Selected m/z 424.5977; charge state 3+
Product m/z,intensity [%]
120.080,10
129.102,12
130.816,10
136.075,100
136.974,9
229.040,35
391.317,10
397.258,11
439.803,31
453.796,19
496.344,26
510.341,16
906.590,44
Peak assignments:
b7++	397.258
b8 +I	906.590
b8++	453.796
b9++ +L	510.341
imm Y	136.075
Rank 1: KLNPRLAILYA, probability 90%
Modifications: none
Formula: C60H102N16O14
Monoisotopic mass: 1270.7761 Da
Intensity explained: 57%
Neutral mass: 1270.771 Da
Order not shown by the fragments: K1-A7, Y10-A11

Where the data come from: Organism: Homo sapiens. Sample conditions: material: frontal cortex; clinical group: Alzheimer's disease. Cleavage enzyme: Lys-N. Run on Orbitrap Eclipse, fragmented with HCD.